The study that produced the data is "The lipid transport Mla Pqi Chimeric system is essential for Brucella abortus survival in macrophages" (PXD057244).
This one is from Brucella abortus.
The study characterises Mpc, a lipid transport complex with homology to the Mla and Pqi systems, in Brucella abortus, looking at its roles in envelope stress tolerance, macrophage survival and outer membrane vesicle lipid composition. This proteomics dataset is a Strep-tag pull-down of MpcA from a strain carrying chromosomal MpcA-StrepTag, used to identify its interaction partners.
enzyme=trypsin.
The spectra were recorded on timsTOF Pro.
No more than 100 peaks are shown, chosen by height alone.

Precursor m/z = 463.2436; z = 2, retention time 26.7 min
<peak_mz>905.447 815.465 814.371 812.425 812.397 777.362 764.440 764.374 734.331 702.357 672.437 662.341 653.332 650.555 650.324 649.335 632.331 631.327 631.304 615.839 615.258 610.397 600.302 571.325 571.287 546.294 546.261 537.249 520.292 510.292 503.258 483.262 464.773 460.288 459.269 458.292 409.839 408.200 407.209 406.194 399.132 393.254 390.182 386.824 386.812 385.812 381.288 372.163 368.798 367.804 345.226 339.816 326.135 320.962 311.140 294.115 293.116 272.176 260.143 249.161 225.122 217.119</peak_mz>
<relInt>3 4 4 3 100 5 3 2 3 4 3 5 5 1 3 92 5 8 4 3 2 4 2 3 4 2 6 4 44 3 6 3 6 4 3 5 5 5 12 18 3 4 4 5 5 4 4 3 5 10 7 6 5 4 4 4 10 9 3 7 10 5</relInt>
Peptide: IYELMTR
Assignment confidence: 99%
Mods: none; Calculated mass: 924.4739 Da; From protein: Inosine-5'-monophosphate dehydrogenase (guaB, Q577G1); Protein positions: 158-164; Taxon: Brucella abortus; Precursor neutral mass: 924.473 Da; Order not fixed by the main ion series: T6-R7
Annotation: 249.161 -> a2 | 293.116 -> internal YE | 390.182 -> y3-NH3 | 406.194 -> b3 | 407.209 -> y3 | 503.258 -> y4-NH3 | 520.292 -> y4 | 631.327 -> y5-H2O | 632.331 -> y5-H2O isotope | 649.335 -> y5 | 650.324 -> b5 | 812.397 -> y6